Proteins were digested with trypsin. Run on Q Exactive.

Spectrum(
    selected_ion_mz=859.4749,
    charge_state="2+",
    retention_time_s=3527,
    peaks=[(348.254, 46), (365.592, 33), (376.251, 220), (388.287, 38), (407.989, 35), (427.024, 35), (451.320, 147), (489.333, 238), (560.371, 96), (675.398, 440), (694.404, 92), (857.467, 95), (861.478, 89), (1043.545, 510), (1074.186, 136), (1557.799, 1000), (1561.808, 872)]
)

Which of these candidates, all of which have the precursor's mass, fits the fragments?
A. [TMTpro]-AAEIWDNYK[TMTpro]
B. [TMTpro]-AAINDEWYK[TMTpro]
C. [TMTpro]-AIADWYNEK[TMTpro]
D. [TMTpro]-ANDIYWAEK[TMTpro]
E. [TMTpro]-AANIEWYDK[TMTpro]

The peptide is [TMTpro]-AIADWYNEK[TMTpro] (C). Number of matched b and y ions: 2 for A, 3 for B, 9 for C, 2 for D and 2 for E.

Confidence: high, 99%
Matched peaks: {"y5+": 1043.545, "b4+": 675.398, "b2+": 489.333, "b1+": 376.251, "y1+": 451.320, "b3+": 560.371, "y4+": 857.467, "y3+": 694.404, "b5+": 861.478, "a1+": 348.254}